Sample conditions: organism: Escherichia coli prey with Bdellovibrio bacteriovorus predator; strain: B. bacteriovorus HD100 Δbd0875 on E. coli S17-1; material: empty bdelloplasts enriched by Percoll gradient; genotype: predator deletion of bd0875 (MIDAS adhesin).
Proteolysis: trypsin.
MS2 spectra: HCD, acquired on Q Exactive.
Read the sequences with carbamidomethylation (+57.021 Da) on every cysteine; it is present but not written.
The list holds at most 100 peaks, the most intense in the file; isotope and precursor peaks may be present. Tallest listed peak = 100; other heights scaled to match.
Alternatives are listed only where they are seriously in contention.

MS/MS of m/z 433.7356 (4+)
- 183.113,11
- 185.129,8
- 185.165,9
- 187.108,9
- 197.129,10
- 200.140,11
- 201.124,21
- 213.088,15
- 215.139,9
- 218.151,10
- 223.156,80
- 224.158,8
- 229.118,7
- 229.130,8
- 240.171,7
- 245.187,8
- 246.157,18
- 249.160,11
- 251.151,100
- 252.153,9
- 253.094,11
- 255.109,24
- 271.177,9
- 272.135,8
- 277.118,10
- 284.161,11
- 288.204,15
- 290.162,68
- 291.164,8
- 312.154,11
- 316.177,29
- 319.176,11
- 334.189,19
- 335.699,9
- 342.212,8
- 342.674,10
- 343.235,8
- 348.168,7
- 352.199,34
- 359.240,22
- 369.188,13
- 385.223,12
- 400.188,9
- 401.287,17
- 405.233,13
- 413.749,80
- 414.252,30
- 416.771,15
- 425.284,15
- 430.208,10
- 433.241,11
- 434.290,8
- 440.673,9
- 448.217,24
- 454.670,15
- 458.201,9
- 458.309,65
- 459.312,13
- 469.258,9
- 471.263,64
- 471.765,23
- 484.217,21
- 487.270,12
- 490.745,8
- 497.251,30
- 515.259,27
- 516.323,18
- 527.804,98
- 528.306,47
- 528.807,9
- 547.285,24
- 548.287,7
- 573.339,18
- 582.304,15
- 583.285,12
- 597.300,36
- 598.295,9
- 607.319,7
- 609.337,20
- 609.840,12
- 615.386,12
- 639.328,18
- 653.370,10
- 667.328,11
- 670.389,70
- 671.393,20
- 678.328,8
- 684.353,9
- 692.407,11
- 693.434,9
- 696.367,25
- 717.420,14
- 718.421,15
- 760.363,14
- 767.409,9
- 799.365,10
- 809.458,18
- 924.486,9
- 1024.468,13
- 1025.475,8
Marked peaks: 246.157 y2; 359.240 y3; 458.309 y4; 573.339 y5; 670.389 y6; 335.699 y6++; 413.749 y7++; 471.263 y8++; 527.804 y9++; 609.337 y10++; 251.151 b2; 352.199 b3; 515.259 b4; 678.328 b5; 229.130 y2-NH3; 342.212 y3-NH3; 809.458 y7-NH3; 405.233 y7-NH3++; 924.486 y8-NH3; 334.189 b3-H2O; 497.251 b4-H2O; 223.156 a2; 487.270 a4; 185.129 int(LA); 197.129 int(IT-H2O); 201.124 int(LD-CO); 213.088 int(PD); 215.139 int(IT); 229.118 int(LD); 272.135 int(DR); 312.154 int(PDV); 369.188 int(DRP); 385.223 int(LDR); 484.217 int(DRPD); 548.287 int(YLDR); 224.158 a2 iso1; 252.153 b2 iso1; 414.252 y7++ iso1; 459.312 y4 iso1; 471.765 y8++ iso1; 528.306 y9++ iso1; 528.807 y9++ iso2; 609.840 y10++ iso1; 671.393 y6 iso1
Sequence: HITYYLDRPDVLAR
Chance of being right: 0.99
Modified residues: none; Elemental formula: C79H122N22O22; Error: +1.7 ppm; Backbone bonds with an ion: 11 of 13; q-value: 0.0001; Observed mass: 1730.913 Da